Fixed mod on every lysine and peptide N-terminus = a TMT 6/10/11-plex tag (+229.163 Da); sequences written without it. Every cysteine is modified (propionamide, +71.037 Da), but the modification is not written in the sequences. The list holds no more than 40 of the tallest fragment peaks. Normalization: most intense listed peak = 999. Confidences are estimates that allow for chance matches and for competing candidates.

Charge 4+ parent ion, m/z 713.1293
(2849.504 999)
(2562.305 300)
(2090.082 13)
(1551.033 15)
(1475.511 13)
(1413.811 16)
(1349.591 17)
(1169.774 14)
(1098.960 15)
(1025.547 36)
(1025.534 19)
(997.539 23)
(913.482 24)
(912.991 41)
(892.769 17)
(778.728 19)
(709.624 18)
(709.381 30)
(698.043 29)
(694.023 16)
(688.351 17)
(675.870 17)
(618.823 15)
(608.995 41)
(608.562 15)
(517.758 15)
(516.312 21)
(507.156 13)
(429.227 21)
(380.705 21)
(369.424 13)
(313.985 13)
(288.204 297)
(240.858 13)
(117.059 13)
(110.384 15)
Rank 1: RCEAPPAPNLLLTCDRPDLDLR
Confidence in the match: 90%
Mods: only the fixed ones | Chemical formula: C119[13C]4H206N35[15N]O37S2 | Calculated monoisotopic mass: 2848.4891 Da | Mass error: -0.3 ppm | Backbone bonds with an ion: 6 of 21 | Protein's organism: Mus musculus | Neutral mass: 2848.488 Da | Order not fixed by the main ion series: R1-A4, P6-A7, P8-N9, L10-D18, L19-D20, L21-R22
Ion assignments:
(2849.504 999) precursor
(2562.305 300) b20
(2090.082 13) y18
(1551.033 15) n/a
(1475.511 13) n/a
(1413.811 16) n/a
(1349.591 17) n/a
(1169.774 14) n/a
(1098.960 15) n/a
(1025.547 36) n/a
(1025.534 19) b7
(997.539 23) n/a
(913.482 24) n/a
(912.991 41) y15^2
(892.769 17) n/a
(778.728 19) b18^3
(709.624 18) n/a
(709.381 30) n/a
(698.043 29) n/a
(694.023 16) n/a
(688.351 17) n/a
(675.870 17) n/a
(618.823 15) b9^2
(608.995 41) y15^3
(608.562 15) n/a
(517.758 15) n/a
(516.312 21) y4
(507.156 13) n/a
(429.227 21) b5^2
(380.705 21) b4^2
(369.424 13) n/a
(313.985 13) n/a
(288.204 297) y2
(240.858 13) n/a
(117.059 13) n/a
(110.384 15) n/a

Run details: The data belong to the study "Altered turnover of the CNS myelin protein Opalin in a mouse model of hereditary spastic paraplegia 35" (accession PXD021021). This one is from Mus musculus. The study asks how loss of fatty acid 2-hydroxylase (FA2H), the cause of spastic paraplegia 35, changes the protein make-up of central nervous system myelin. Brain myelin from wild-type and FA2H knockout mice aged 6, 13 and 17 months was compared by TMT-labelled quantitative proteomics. The sample: material: brain myelin; mixed conditions: wild type and FA2H knockout at 6, 13 and 17 months. Digestion protease: trypsin. The instrument was LTQ Orbitrap Velos. The software merged each recognised isotope cluster into one peak at charge 1.